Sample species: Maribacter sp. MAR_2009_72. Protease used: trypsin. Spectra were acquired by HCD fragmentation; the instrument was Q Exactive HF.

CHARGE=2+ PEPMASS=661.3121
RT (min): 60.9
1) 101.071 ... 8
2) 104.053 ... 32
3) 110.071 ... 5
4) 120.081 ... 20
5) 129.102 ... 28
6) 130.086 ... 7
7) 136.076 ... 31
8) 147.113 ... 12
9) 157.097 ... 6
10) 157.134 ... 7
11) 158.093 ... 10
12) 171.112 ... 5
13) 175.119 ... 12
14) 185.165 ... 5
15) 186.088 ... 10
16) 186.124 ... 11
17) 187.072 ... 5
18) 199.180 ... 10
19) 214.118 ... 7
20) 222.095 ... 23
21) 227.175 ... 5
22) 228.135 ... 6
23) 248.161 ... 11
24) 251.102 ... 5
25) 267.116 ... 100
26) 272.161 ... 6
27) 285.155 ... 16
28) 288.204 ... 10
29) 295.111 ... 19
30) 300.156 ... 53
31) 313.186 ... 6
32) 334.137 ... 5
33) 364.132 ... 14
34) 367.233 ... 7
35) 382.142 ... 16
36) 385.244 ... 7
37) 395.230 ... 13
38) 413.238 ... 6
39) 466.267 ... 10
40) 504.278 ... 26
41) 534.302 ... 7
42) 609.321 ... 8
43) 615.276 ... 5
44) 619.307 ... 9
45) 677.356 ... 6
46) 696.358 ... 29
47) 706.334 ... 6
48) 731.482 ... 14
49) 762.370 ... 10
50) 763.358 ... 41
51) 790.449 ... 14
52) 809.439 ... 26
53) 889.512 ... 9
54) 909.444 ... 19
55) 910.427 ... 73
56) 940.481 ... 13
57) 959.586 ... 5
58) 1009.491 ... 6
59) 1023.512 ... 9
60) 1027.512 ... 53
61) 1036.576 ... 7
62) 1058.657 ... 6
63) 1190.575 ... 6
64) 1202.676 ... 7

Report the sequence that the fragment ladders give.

Since the precursor at m/z 661.3121 has charge 2+, its neutral mass is 1320.610 Da.

Take water plus a proton (19.018) as the start and read the y series from the C-terminus:
y1 147.113: +128.095 = K
y2 248.161: +101.048 = T
y3 395.230: +147.069 = F
y4 466.267: +71.037 = A
y5 609.321: +143.054 = E(+14.02)
y6 696.358: +87.037 = S
y7 809.439: +113.081 = L/I
y8 940.481: +131.042 = M
y9 1027.512: +87.031 = S
y10 1190.575: +163.063 = Y
What remains between the final y ion and the whole peptide (MH+)? 131.04 = M

Start at 1.007 (a proton) and follow the b series from the N-terminus:
b2 295.111: +294.104 = a gap that could be F + M(+15.99), or M + Y
b3 382.142: +87.031 = S

Match: MYSMLSE[+14.0157]AFTK, calculated mass 1320.609 Da. The steps do not tell L from I, so the letters chosen there are not shown by the ladders.

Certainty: 0.90
Assigned peaks:
immonium M: 104.053
immonium F: 120.081
y1-H2O: 129.102
y1-NH3: 130.086
immonium Y: 136.076
y1: 147.113
y2: 248.161
YS internal: 251.102
a2: 267.116
b2: 295.111
b3-H2O: 364.132
b3: 382.142
y3: 395.230
y4: 466.267
y5: 609.321
y6: 696.358
y7: 809.439
y8: 940.481
y9-H2O: 1009.491
y9: 1027.512
y10: 1190.575